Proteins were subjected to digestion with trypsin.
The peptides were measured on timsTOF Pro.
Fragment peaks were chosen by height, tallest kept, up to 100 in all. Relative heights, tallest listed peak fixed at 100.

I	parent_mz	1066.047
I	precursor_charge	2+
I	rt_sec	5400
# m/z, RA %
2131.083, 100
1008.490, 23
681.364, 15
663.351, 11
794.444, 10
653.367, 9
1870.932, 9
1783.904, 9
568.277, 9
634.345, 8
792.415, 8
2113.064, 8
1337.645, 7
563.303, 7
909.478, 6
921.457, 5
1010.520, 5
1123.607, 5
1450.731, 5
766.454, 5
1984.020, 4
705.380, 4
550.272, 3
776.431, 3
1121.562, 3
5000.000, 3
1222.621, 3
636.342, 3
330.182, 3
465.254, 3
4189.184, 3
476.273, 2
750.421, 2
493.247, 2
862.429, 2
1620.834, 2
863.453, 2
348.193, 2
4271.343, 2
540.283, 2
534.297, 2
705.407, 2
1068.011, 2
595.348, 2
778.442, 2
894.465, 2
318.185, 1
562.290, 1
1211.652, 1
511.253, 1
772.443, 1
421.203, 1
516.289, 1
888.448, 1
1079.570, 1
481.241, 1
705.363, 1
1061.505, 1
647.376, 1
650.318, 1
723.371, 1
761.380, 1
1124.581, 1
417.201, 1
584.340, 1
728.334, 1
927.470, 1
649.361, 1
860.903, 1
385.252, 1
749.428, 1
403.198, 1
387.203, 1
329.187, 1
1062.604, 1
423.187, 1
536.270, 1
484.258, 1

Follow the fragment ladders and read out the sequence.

Precursor neutral mass is 2130.079 Da (m/z 1066.047, charge state 2+).

In the y series, reading runs from the C-terminus and begins at water plus a proton (19.018):
y 476.273: +457.255 = a gap, not read here
y 563.303: +87.030 = S
y 634.345: +71.042 = A
y 705.380: +71.035 = A
y 792.415: +87.035 = S
y 921.457: +129.042 = E
y 1008.490: +87.033 = S
y 1121.562: +113.072 = L/I
y 1222.621: +101.059 = T
y 1337.645: +115.024 = D
y 1450.731: +113.086 = L/I
y 1620.834: +170.103 = a gap consistent with A + V, or G + L/I
y 1783.904: +163.070 = Y
y 1870.932: +87.028 = S
y 1984.020: +113.088 = L/I
From the last y ion to the intact peptide (MH+): 147.07 = F

b-ion ladder, read starting at the N-terminus, from a single proton (1.007):
b 348.193: +347.186 = a gap, not read here
b 511.253: +163.060 = Y
b 568.277: +57.024 = G
b 681.364: +113.087 = L/I
b 794.444: +113.080 = L/I
b 909.478: +115.034 = D
b 1010.520: +101.042 = T
b 1123.607: +113.087 = L/I

That gives FLSYGLLDTLSESAAS{457.255}; these steps do not settle the rest. Any L could be I.

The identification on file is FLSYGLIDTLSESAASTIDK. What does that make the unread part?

TIDK accounts for the 457.255 gap (calc. 457.254).
Total: 2130.073 Da calculated, 2130.079 Da from the precursor.

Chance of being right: 99%
Labelled peaks:
b3-H2O	330.18
b3	348.19
internal DTLS	417.20
y4	476.27
b4-H2O	493.25
b4	511.25
a5	540.28
b5-H2O	550.27
y5	563.30
b5	568.28
y6	634.35
a6	653.37
b6-H2O	663.35
b6	681.36
y7	705.38
a7	766.45
b7-H2O	776.43
y8	792.42
b7	794.44
b8	909.48
y9	921.46
y18-NH3 2+	927.47
y10	1008.49
b9	1010.52
y11	1121.56
b10	1123.61
y12	1222.62
y13	1337.65
y14	1450.73
y16	1620.83
y17	1783.90
y18	1870.93
y19	1984.02
p	2131.08